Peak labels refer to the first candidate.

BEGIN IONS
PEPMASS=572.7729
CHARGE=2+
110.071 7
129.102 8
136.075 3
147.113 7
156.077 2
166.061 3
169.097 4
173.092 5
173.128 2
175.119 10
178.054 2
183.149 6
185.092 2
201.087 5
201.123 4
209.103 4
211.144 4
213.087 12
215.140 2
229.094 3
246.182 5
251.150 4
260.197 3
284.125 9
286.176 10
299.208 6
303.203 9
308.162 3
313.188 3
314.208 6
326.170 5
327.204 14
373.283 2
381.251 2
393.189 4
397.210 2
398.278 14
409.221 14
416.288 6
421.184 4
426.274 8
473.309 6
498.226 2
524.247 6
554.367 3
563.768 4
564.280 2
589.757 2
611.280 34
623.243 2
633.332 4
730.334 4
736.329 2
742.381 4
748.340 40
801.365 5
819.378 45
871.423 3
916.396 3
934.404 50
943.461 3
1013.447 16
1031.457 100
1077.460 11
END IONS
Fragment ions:
- y_1 +R, 175.119
- y_3 +YA, 409.221
- y_4 +D, 524.247
- y_5 +S, 611.280
- y_6 +H, 748.340
- y_7 +A, 819.378
- y_8 +D, 934.404
- y_9 +P, 1031.457
- b_2 +LP, 211.144
- b_3 +D, 326.170
- b_4 +A, 397.210
- b_7 +HSD, 736.329
- y_6-18, 730.334
- y_7-18, 801.365
- y_8-18, 916.396
- y_9-18, 1013.447
- b_3-18, 308.162
- a_2, 183.149
- parent-18(2+), 563.768
- PD-28 internal, 185.092
- AH internal, 209.103
- PD internal, 213.087
- PDA internal, 284.125
- PDAH internal, 421.184
- PDAHSD internal, 623.243
- imm H, 110.071
- imm Y, 136.075
Hits:
  LPDAHSDYAR - confident
Formula: C49H73N15O17; Calculated mass: 1143.5309 Da; Precursor mass error: +0.3 ppm; Share of listed intensity explained: 68%; Bond coverage: 8 of 9; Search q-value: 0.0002; Source protein: RNA-binding protein 14 (Rbm14, Q8C2Q3); Location: 638-647; Measured neutral mass: 1143.531 Da

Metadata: The sample comes from Mus musculus. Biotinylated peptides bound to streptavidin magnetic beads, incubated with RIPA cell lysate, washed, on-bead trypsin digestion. Experimental condition: strain: EGFP-SSC cell line; material: spermatogonial stem cell lysate; treatment: H3S10ph peptide bait; time: 48 h differentiation co-culture; extract: biotin-streptavidin peptide pull-down, on-bead digest. Proteins were digested with trypsin. Acquired on Orbitrap Fusion Lumos. Fragment m/z values are singly charged equivalents where a charge could be assigned, and as recorded otherwise.